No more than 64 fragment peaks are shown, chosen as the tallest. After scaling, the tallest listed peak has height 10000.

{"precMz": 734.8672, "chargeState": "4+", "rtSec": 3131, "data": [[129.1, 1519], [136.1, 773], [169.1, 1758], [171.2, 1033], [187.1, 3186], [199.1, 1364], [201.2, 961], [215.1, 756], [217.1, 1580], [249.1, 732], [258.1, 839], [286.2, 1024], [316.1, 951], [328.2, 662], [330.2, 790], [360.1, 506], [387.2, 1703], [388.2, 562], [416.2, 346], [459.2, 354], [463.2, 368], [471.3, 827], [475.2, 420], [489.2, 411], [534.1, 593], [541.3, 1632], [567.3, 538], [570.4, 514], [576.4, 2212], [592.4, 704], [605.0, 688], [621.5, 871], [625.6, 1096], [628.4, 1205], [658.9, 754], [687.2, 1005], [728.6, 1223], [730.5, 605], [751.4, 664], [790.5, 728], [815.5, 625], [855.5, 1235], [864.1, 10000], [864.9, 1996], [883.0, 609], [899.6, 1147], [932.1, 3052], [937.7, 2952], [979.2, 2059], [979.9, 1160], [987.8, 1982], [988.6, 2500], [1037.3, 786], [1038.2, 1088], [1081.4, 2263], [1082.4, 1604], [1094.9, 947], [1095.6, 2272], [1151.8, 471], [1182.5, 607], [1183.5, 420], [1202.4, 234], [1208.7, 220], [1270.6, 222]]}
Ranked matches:
- AGEEFTIDVTFPEEYHAENLKGK[+42.0106]AAK (50%)
- AGEEFTIDVTFPEEYHAENLK[+42.0106]GKAAK (20%)
- AGEEFTIDVTFPEEYHAENLKGKAAK[+42.0106] (20%)
The peaks do not settle the modification site.
Observed mass: 2935.440 Da
Assigned peaks for the leading candidate: b2 at 129.1, imm(Y) at 136.1, y2-NH3 at 201.2, b3 at 258.1, b4 at 387.2, b4 isotope at 388.2, y4 at 459.2, b5 at 534.1, y15^3 at 576.4, y11^2 at 605.0, y16^3 at 625.6, y14^2 at 815.5, y15^2 at 864.1, y16^2 at 937.7, y17-H2O^2 at 979.2, y17^2 at 987.8, b19-H2O^2 at 1081.4, y19^2 at 1094.9, y20^2 at 1151.8, y11 at 1208.7

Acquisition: Enzymatic digestion was performed using trypsin. Spectra were recorded on Orbitrap Fusion using HCD fragmentation. The fragment scans are low resolution (about ±0.5 m/z).